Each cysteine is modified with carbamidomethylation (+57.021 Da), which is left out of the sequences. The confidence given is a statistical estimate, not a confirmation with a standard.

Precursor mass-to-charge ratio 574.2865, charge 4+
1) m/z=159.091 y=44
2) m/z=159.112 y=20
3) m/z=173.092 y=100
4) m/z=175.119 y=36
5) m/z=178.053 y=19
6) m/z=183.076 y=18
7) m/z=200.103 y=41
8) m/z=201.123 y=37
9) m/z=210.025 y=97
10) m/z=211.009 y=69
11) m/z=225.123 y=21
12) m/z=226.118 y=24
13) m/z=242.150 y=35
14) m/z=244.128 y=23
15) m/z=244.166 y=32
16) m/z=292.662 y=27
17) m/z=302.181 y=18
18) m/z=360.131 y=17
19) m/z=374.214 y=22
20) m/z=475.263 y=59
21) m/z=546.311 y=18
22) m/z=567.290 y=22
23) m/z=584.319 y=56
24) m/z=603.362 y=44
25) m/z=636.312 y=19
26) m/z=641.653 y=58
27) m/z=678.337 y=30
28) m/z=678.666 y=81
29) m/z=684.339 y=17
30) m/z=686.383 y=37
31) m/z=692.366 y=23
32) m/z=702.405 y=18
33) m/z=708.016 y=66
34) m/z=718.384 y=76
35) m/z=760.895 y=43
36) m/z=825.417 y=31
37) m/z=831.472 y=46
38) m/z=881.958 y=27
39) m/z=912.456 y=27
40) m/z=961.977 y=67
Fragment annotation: y1+ +R = 175.119, y3+ +AQ = 374.214, y4+ +T = 475.263, y5+ +K = 603.362, y5++ = 302.181, y6+ +D = 718.384, y7+ +L = 831.472, y9++ +FL = 546.311, y11++ +YE = 692.366, y12++ +H = 760.895, y13++ +E = 825.417, y14++ +L = 881.958, y15++ +C = 961.977, y15+++ = 641.653, y16+++ +Q = 684.339, y17+++ +A = 708.016, b2+ +TA = 173.092, b3+ +A = 244.128, b3-H2O+ = 226.118, AQ internal = 200.103, AQC internal = 360.131
Candidate: TAAQCLEHYEFLLDKTAQR, almost certain
Molecular formula: C100H156N28O32S
Precursor mass error: +0.3 ppm
Intensity explained: 55%
Taxon: Mus musculus
Measured neutral mass: 2293.117 Da

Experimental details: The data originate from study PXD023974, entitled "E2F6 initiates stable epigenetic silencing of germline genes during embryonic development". Taxonomy: Mus musculus. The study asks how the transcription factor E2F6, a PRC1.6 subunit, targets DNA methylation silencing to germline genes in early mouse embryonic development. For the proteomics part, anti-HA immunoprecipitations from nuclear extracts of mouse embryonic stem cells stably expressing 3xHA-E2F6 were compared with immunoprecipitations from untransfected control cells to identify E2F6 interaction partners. Experimental condition: strain: E14TG2a embryonic stem cells; material: nuclear extract; genotype: 3xHA-E2F6 expressing; treatment: anti-HA immunoprecipitation. Instrument of acquisition: Q Exactive Plus.